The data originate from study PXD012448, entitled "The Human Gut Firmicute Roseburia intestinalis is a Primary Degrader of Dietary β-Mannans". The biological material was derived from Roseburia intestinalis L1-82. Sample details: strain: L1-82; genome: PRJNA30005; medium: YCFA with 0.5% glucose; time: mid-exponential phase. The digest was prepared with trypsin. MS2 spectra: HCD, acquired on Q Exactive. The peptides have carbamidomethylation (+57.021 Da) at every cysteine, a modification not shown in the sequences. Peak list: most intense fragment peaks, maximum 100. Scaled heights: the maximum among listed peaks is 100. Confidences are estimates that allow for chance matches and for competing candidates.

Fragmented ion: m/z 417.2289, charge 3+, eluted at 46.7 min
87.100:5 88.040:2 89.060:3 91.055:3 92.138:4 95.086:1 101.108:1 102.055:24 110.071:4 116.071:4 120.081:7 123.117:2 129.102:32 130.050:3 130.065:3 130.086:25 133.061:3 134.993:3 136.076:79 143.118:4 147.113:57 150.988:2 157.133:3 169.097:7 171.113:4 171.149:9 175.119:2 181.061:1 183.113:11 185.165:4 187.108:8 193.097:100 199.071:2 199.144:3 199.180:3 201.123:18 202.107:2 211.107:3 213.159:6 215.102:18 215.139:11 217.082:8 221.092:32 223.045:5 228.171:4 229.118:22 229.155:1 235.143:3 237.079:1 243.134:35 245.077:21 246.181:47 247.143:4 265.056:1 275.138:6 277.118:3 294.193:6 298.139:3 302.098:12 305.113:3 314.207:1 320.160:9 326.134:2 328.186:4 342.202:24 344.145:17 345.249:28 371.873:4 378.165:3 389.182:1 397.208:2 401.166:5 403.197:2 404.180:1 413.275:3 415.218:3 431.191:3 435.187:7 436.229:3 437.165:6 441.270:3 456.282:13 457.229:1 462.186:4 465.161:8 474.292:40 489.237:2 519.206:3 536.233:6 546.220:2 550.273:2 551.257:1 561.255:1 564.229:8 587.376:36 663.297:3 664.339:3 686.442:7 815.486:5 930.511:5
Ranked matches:
  GYVDEVLEVVK (0.99)
Molecular formula: C57H92N12O19 | Calculated monoisotopic mass: 1248.6602 Da | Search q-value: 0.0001 | Protein match: Glutamate dehydrogenase (gdh, C7G5J4) | Position in protein: 2-12 | Protein's organism: Roseburia intestinalis
Identified fragments: a2 = 193.097 | immonium Y = 136.076 | y1 = 147.113 | y2 = 246.181 | y4 = 474.292 | y5 = 587.376 | int(LE) = 243.134 | y1-H2O = 129.102 | b2 = 221.092 | y3 = 345.249 | y1-NH3 = 130.086 | int(EVL) = 342.202 | immonium E = 102.055 | int(EV) = 229.118 | int(DE) = 245.077 | int(EV-CO) = 201.123 | int(VD) = 215.102 | int(VDE) = 344.145 | y4-H2O = 456.282 | int(LE-CO) = 215.139 | b3 = 320.160 | int(VV-CO) = 171.149 | int(VD-CO) = 187.108 | int(DE-CO) = 217.082 | b5 = 564.229 | y6 = 686.442 | b4 = 435.187 | int(VL) = 213.159 | a5 = 536.233 | y5^2 = 294.193 | y7 = 815.486 | y8 = 930.511 | y2-H2O = 228.171 | int(EVV) = 328.186 | int(VL-CO) = 185.165 | int(VV) = 199.144 | int(VLEV) = 441.270 | int(EV-H2O) = 211.107 | b6 = 663.297 | int(YVD) = 378.165 | b5-H2O = 546.220 | int(VDE-H2O) = 326.134 | immonium D = 88.040 | immonium K = 101.108 | int(DEVL) = 457.229 | y2-NH3 = 229.155